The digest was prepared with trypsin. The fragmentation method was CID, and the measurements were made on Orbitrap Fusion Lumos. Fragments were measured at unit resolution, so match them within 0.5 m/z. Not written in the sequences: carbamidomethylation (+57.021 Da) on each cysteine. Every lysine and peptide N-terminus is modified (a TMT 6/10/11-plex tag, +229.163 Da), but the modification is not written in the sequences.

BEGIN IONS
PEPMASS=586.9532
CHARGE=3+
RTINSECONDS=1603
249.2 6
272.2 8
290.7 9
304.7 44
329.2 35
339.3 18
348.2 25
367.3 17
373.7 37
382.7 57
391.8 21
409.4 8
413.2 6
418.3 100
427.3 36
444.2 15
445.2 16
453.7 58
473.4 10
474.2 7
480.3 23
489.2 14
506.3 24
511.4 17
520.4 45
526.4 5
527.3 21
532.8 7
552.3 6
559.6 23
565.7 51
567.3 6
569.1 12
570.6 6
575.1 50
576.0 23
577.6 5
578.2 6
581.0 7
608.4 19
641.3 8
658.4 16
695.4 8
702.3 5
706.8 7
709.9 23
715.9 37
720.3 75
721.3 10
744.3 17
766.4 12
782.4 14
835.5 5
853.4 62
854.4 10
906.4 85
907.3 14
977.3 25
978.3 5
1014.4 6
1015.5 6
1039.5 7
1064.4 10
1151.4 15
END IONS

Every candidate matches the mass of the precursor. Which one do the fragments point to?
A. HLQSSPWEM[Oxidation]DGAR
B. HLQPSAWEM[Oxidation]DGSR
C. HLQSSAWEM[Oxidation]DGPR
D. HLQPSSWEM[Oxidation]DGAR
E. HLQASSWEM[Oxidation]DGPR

Choice C (HLQSSAWEM[Oxidation]DGPR). Tally of matched b and y ions: 16 for A, 11 for B, 27 for C, 9 for D and 20 for E.

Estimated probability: 99%
Labelled peaks:
| m/z | ion |
|---|---|
| 272.2 | y2 |
| 329.2 | y3 |
| 444.2 | y4 |
| 720.3 | y6 |
| 906.4 | y7 |
| 453.7 | y7 2+ |
| 977.3 | y8 |
| 489.2 | y8 2+ |
| 1064.4 | y9 |
| 532.8 | y9 2+ |
| 1151.4 | y10 |
| 367.3 | b1 |
| 480.3 | b2 |
| 608.4 | b3 |
| 304.7 | b3 2+ |
| 695.4 | b4 |
| 348.2 | b4 2+ |
| 782.4 | b5 |
| 391.8 | b5 2+ |
| 853.4 | b6 |
| 427.3 | b6 2+ |
| 1039.5 | b7 |
| 520.4 | b7 2+ |
| 658.4 | b9 2+ |
| 715.9 | b10 2+ |
| 744.3 | b11 2+ |
| 702.3 | y6-H2O |
| 567.3 | y10-H2O 2+ |
| 835.5 | b6-H2O |
| 418.3 | b6-H2O 2+ |
| 511.4 | b7-H2O 2+ |
| 706.8 | b10-H2O 2+ |
| 339.3 | a1 or b4-H2O 2+ |
| 581.0 | prec-H2O 3+ |
| 721.3 | y6 isotope |
| 854.4 | b6 isotope |
| 907.3 | y7 isotope |
| 978.3 | y8 isotope |